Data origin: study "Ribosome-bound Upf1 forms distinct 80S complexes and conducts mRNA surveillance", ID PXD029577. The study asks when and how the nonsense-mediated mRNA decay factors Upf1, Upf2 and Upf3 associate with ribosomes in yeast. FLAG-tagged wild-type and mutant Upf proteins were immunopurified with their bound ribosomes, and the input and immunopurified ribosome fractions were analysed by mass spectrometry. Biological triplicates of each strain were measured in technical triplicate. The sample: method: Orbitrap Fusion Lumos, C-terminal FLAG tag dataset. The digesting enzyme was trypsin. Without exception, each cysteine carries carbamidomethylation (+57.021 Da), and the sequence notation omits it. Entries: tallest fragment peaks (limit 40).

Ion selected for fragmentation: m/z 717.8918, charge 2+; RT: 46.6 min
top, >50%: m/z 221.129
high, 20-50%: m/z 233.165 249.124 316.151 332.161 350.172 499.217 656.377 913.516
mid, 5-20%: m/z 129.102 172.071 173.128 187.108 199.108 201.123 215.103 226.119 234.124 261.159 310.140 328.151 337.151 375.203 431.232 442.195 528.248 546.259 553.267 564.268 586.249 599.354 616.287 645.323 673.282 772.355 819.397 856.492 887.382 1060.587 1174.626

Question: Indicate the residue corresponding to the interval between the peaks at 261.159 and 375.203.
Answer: Gap 114.044: asparagine (N), residue mass 114.043.

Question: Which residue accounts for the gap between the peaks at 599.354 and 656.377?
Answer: Between the peaks lies a gap of 57.023, matching glycine (G), for which the residue mass is 57.021.

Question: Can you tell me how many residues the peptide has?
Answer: Residue count: 13.

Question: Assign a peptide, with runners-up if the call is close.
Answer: FLNFGSIGPQLNK (prob. 99%)

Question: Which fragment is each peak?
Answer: y5 at 599.354, y6 at 656.377, y8 at 856.492, y9 at 913.516, y10 at 1060.587, b2 at 261.159, b3 at 375.203, b11 at 1174.626, y1-H2O at 129.102, b8-NH3 at 819.397, a2 at 233.165

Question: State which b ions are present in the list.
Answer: b2, b3 and b11.

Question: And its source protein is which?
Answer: Vacuolar protein sorting-associated protein 33 (VPS33, P20795), residues 331 to 343.